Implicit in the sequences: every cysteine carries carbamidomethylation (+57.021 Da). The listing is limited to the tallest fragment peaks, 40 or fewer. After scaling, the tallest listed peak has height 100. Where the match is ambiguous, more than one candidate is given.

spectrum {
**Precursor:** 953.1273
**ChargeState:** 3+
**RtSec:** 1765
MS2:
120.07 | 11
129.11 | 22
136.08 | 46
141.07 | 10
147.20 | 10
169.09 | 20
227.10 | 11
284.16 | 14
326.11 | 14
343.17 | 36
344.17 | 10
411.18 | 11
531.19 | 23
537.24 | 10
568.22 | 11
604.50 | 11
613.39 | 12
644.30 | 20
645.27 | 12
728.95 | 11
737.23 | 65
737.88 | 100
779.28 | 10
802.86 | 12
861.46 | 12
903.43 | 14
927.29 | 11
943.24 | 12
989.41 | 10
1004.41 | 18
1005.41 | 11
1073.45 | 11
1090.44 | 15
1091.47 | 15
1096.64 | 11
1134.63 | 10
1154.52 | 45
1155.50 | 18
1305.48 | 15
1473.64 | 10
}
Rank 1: IKDEFNLETYMPAN[Deamidated]GETCVISTPVK
Estimated confidence: 0.80
Precursor neutral mass: 2856.360 Da
Peak annotations: [(120.07, "imm F"), (129.11, "y1-H2O"), (136.08, "imm Y"), (147.20, "y1"), (326.11, "y3-NH3"), (343.17, "y3"), (531.19, "y5"), (644.30, "y6"), (737.23, "y14 2+"), (802.86, "y15 2+"), (903.43, "y8"), (927.29, "b16 2+"), (989.41, "b8"), (1004.41, "y9"), (1005.41, "y9 iso1"), (1073.45, "b9-NH3"), (1090.44, "b9"), (1305.48, "y12"), (1473.64, "y14")]

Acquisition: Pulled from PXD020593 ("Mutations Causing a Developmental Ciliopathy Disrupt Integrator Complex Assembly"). Species listed for the study: Drosophila melanogaster and Homo sapiens. Recorded for this sample: strain: S2. The digest was prepared with trypsin. Instrument: Orbitrap Fusion. MS2 resolution: low (0.5 m/z tolerance).